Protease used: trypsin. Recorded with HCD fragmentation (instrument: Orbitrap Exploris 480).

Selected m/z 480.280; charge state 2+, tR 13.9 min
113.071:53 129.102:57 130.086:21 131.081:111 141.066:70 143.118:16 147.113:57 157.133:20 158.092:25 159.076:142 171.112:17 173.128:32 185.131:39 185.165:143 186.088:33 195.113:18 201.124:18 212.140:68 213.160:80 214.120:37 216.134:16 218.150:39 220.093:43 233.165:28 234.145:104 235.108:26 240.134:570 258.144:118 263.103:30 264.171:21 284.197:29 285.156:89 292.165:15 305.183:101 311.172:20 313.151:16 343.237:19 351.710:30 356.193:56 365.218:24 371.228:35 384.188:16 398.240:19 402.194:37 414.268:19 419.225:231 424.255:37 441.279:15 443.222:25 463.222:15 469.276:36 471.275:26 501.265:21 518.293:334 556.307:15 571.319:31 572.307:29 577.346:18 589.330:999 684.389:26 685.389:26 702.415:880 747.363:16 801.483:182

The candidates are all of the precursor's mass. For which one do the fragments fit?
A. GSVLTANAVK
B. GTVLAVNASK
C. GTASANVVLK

The answer is B.

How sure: 99%
Peak identities: 129.102 = y1-H2O, 130.086 = y1-NH3, 131.081 = a2, 141.066 = b2-H2O, 143.118 = AV-CO internal, 147.113 = y1, 158.092 = NA-CO internal, 159.076 = b2, 171.112 = AV internal, 173.128 = TV-CO internal, 185.165 = VL-CO internal, 186.088 = NA internal, 201.124 = TV internal, 213.160 = VL internal, 214.120 = VN internal, 216.134 = y2-H2O, 234.145 = y2, 240.134 = b3-H2O, 258.144 = b3, 284.197 = VLA internal, 285.156 = AVN internal, 305.183 = y3, 351.710 = y7^2, 356.193 = AVNA internal, 371.228 = b4, 398.240 = LAVN internal, 402.194 = y4-NH3, 419.225 = y4, 424.255 = b5-H2O, 471.275 = precursor-H2O^2, 501.265 = y5-NH3, 518.293 = y5, 571.319 = y6-H2O, 572.307 = y6-NH3, 589.330 = y6, 685.389 = y7-NH3, 702.415 = y7, 801.483 = y8